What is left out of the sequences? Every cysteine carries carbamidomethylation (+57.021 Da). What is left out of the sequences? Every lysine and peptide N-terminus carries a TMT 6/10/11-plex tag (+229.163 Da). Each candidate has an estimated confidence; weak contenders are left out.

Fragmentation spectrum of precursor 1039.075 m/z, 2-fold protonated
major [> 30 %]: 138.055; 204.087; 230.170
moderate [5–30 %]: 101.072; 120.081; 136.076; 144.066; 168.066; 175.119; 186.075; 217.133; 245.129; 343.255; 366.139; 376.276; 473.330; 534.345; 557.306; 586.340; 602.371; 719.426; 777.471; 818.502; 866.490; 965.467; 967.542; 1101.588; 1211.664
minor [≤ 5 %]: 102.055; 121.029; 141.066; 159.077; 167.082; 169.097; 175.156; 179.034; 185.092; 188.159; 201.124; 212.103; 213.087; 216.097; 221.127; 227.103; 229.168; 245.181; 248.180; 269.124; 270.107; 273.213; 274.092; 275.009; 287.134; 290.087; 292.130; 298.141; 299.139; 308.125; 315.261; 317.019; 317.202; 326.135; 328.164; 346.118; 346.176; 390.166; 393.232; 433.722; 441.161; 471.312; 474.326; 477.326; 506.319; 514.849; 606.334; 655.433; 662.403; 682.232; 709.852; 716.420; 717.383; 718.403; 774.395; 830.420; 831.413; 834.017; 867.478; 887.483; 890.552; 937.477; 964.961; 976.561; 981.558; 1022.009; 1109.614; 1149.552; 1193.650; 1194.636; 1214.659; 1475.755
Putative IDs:
#1 LQDMGLVDLFNPEK (0.90)
Mods: only the fixed ones
Monoisotopic mass: 2076.1331 Da
Share of listed intensity explained: 23%
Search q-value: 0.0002
Observed mass: 2076.135 Da
Annotated peaks: Imm-Q 101.072; Imm-E 102.055; Imm-F 120.081; intact tag 230.170; a1 315.261; b1 343.255; y1 376.276; b2 471.312; b3 586.340; y3 602.371; y4 716.420; b4 717.383; b5 774.395; b6 887.483; y6 976.561; b8 1101.588; b9 1214.659; b11 1475.755

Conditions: Species: Canis lupus familiaris. Conditions of this sample: material: blood plasma. Digested with trypsin. Spectrometer: Q Exactive Plus.